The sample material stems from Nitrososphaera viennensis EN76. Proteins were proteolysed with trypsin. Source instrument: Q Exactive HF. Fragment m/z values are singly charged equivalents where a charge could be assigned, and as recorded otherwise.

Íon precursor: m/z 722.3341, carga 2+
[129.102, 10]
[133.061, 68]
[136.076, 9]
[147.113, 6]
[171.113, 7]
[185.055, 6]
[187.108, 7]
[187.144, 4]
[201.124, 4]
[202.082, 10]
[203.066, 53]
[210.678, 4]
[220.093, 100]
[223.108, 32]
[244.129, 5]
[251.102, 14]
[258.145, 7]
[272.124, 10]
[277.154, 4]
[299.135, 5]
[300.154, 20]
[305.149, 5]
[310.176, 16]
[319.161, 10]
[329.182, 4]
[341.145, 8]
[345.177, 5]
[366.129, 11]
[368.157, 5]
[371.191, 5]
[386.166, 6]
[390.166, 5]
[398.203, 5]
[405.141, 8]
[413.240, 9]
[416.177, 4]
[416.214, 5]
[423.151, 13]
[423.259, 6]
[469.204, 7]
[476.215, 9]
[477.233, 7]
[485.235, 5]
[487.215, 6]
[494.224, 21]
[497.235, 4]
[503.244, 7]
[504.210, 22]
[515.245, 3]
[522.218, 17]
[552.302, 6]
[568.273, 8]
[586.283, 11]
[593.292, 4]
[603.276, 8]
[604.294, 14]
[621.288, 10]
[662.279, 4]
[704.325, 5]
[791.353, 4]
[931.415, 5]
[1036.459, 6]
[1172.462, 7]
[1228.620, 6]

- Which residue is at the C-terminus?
  N (asparagine).

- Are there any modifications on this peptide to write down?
  The answer is no.

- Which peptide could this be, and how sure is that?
  SYDGVVTSSASAVSN
Match confidence: confident, 99%
Also possible: none found

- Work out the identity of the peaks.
  133.061 (y1), 136.076 (immonium Y), 171.113 (internal AV), 187.108 (internal VS), 201.124 (internal VT), 202.082 (y2-H2O), 203.066 (y2-NH3), 220.093 (y2), 223.108 (a2), 251.102 (b2), 258.145 (internal SAV), 272.124 (internal DGV), 319.161 (y3), 329.182 (internal ASAV), 345.177 (internal SAVS), 366.129 (b3), 371.191 (internal DGVV), 405.141 (b4-H2O), 423.151 (b4), 477.233 (y5), 494.224 (a5), 504.210 (b5-H2O), 522.218 (b5), 593.292 (a6), 603.276 (b6-H2O), 621.288 (b6), 704.325 (b7-H2O), 791.353 (b8-H2O), 1036.459 (b11-H2O)

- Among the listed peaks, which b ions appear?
  b2, b3, b4, b5 and b6.